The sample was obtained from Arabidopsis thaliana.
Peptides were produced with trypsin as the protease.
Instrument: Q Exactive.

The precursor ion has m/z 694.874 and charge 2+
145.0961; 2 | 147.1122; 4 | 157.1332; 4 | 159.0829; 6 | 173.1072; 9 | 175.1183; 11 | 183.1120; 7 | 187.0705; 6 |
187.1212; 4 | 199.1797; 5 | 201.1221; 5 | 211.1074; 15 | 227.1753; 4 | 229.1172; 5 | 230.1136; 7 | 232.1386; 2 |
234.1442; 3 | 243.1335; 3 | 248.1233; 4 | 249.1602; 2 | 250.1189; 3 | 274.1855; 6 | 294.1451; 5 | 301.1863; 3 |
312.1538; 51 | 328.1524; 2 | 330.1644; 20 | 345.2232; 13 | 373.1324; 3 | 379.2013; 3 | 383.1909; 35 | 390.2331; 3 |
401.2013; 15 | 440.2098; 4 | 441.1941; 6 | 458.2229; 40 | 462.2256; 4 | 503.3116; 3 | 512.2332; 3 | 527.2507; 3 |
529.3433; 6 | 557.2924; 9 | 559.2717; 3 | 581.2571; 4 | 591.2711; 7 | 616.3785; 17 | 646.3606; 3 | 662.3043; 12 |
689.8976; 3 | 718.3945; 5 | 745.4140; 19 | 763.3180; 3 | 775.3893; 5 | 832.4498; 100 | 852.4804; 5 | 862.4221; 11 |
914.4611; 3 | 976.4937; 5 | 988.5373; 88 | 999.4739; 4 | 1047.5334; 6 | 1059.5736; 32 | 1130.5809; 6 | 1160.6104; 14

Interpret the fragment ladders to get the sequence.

The precursor at m/z 694.874 with charge 2+ has a neutral mass of 1387.733 Da.

The y-ion series, read from the C-terminus, with a start of 19.018 (water plus a proton):
y1 175.1183: +156.1005 = R
y2 274.1855: +99.0672 = V
y3 345.2232: +71.0377 = A
y5 529.3433: +184.1201 = a gap, perhaps A + L/I
y6 616.3785: +87.0352 = S
y7 745.4140: +129.0355 = E
y8 832.4498: +87.0358 = S
y? 988.5373: +156.0875 = a gap, perhaps R, or G + V
y? 1059.5736: +71.0363 = A
Step from the final y ion to the whole peptide (MH+): 329.17 = residues left unassigned

Beginning at a proton (1.007), read the b ions from the N-terminus:
b2 229.1172: +228.1099 = a gap, perhaps D + L/I, or E + V, or M + P
b3 330.1644: +101.0472 = T
b4 401.2013: +71.0369 = A
b5 458.2229: +57.0216 = G
b6 557.2924: +99.0695 = V

These singly charged ions give only part of the sequence: [gap 228.1099]TAGVSES[gap 184.1201]AVR.

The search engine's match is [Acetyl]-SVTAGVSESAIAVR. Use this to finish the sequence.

228.1099: [Acetyl]-SV, 228.111 by calculation
184.1201: AI, 184.121 by calculation
The whole peptide comes to 1387.731 Da, against 1387.733 measured.

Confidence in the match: 99%
Peaks accounted for:
  175.1183 y1
  274.1855 y2
  345.2232 y3
  529.3433 y5
  616.3785 y6
  745.4140 y7
  832.4498 y8
  988.5373 y10
  1059.5736 y11
  229.1172 b2
  330.1644 b3
  401.2013 b4
  458.2229 b5
  557.2924 b6
  211.1074 b2-18
  312.1538 b3-18
  383.1909 b4-18
  440.2098 b5-18
  201.1221 a2
  230.1136 internal TAG